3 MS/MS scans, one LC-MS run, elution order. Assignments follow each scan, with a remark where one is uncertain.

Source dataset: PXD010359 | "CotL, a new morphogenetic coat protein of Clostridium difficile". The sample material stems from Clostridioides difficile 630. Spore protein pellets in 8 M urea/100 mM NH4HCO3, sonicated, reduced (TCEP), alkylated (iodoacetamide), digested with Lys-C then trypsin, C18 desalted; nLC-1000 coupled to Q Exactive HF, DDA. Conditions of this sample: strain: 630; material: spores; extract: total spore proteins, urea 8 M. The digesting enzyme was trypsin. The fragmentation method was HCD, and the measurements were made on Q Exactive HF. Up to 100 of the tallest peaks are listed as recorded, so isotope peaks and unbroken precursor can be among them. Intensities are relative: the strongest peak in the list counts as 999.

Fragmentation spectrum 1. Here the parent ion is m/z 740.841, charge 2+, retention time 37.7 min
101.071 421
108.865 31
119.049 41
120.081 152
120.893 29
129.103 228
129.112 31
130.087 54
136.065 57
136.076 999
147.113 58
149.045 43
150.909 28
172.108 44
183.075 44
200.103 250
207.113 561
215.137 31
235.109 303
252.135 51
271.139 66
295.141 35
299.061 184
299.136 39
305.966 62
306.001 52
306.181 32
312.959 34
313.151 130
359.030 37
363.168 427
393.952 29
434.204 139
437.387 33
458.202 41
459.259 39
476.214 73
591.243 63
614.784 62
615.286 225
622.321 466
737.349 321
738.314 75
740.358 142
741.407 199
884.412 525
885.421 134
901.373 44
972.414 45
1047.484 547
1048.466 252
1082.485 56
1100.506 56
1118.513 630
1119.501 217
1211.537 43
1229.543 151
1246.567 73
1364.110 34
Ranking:
#1 YAQAYFDYD(-18.01)SKK (0.75)
#2 YAQAYFDYDS(-18.01)KK (0.15)
Protein: Pyruvate:ferredoxin oxidoreductase (pfo, Q183B6)
Protein's organism: Clostridioides difficile
Neutral mass: 1479.667 Da
Peak labels, assuming the first: 101.071 Q immonium; 120.081 F immonium; 129.103 y_1-H2O; 130.087 y_1-NH3; 136.076 Y immonium; 147.113 y_1; 172.108 AQ-CO internal; 200.103 AQ internal; 207.113 a_2; 235.109 b_2; 271.139 AQA internal; 295.141 D(-18.01)SK-H2O internal; 313.151 D(-18.01)SK internal; 363.168 b_3; 434.204 b_4; 459.259 y_4; 476.214 YD(-18.01)SK internal; 614.784 y_10-H2O 2+; 615.286 y_10-NH3 2+; 622.321 y_5; 737.349 y_6; 884.412 y_7; 885.421 y_7 M+1; 1047.484 y_8; 1100.506 y_9-H2O; 1118.513 y_9; 1229.543 y_10-NH3; 1246.567 y_10

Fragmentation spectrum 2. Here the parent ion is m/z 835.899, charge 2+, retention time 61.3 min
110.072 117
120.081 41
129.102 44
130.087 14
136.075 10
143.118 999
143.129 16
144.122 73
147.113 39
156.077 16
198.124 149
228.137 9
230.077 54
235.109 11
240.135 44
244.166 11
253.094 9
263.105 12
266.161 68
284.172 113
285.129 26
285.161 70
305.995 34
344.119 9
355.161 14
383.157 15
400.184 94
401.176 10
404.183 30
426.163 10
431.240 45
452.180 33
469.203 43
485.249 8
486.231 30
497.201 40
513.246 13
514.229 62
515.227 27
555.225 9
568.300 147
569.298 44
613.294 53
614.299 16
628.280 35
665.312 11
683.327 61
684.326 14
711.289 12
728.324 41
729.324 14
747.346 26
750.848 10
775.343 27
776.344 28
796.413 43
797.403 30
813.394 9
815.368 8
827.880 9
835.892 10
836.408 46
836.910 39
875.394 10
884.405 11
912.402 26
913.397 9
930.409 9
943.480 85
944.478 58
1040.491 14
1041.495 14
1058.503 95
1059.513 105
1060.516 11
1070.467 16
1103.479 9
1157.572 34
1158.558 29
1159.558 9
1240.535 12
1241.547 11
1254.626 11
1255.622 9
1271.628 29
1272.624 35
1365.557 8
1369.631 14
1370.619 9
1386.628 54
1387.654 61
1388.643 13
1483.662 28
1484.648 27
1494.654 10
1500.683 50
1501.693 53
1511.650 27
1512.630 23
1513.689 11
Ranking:
#1 (+57.02)-INDNVDFLDHFHK (0.85)
Bonds covered: 12 of 12
Protein: YmaF family (CD630_36200, Q181M3)
Protein's organism: Clostridioides difficile
Neutral mass: 1669.783 Da
Peak labels: 110.072 H immonium; 120.081 F immonium; 129.102 y_1-H2O; 130.087 y_1-NH3; 143.118 a_1; 144.122 a_1 M+1; 147.113 y_1; 230.077 ND internal; 235.109 DF-CO internal; 253.094 DH internal; 263.105 DF internal; 266.161 y_2-H2O; 284.172 y_2; 285.161 b_2; 344.119 NDN internal; 383.157 b_3-NH3; 400.184 b_3; 431.240 y_3; 486.231 a_4; 497.201 b_4-NH3; 513.246 FLDH internal; 514.229 b_4; 568.300 y_4; 569.298 y_4 M+1; 613.294 b_5; 614.299 b_5 M+1; 665.312 y_5-H2O; 683.327 y_5; 684.326 y_5 M+1; 711.289 b_6-NH3; 728.324 b_6; 729.324 b_6 M+1; 750.848 y_12 2+; 796.413 y_6; 875.394 b_7; 943.480 y_7; 944.478 y_7 M+1; 1040.491 y_8-H2O; 1041.495 y_8-H2O M+1; 1058.503 y_8; 1059.513 y_8 M+1; 1060.516 y_8 M+2; 1157.572 y_9; 1271.628 y_10; 1272.624 y_10 M+1; 1369.631 b_11-H2O; 1386.628 y_11; 1483.662 y_12-NH3; 1500.683 y_12; 1501.693 y_12 M+1

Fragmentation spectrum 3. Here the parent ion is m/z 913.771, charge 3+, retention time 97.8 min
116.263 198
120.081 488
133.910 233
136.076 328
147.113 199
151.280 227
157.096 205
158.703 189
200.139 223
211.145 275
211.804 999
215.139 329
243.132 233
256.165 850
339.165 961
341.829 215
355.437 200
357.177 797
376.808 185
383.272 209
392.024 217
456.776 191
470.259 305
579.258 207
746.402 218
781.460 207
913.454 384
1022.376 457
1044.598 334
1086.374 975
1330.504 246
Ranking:
#1 ELNIPTIVSLNTIMIDGTGM(+15.99)C(+57.02)GGC(+57.02)R at M+1 (0.90)
Bonds covered: 5 of 24
Protein: Ferredoxin--NADP(+) reductase subunit alpha (CD630_15360, Q18C55)
Protein's organism: Clostridioides difficile
Neutral mass: 2738.291 Da (M+1 peak)
Peak labels: 215.139 a_2; 243.132 b_2; 339.165 b_3-H2O; 357.177 b_3; 470.259 b_4; 1022.376 y_10-CH4SO; 1086.374 y_10; 1330.504 y_12